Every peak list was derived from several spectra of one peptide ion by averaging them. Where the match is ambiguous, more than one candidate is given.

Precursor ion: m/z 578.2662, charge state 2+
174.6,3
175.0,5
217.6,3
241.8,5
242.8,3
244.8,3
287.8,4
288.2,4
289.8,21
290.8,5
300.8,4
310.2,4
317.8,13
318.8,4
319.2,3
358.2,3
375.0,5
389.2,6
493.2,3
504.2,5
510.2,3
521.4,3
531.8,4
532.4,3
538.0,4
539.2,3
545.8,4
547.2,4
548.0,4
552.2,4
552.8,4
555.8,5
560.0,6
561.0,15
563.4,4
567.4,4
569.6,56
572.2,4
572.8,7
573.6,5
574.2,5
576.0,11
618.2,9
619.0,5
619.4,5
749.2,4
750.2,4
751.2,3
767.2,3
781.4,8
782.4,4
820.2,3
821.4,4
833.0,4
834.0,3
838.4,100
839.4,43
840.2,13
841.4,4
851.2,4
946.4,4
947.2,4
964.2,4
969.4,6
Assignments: y1 175.0 | y2 288.2 | y3 389.2 | y4 504.2 | y5 618.2 | y6 781.4 | y7 838.4 | y8 969.4 | b2 317.8 | b3 375.0 | b4 538.0 | b6 767.2 | y7-NH3 821.4 | b6-H2O 749.2 | b7-NH3 851.2 | a2 289.8 | parent-H2O²⁺ 569.6 | y6 iso1 782.4 | y7 iso1 839.4
Best match: WMGYNDTIR (confident, 99%)
Modified residues: none
Matched intensity: 60%

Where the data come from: Sampled organism(s): Danio rerio. Fragmentation was carried out by CID. Fragment tolerance: 0.5 m/z.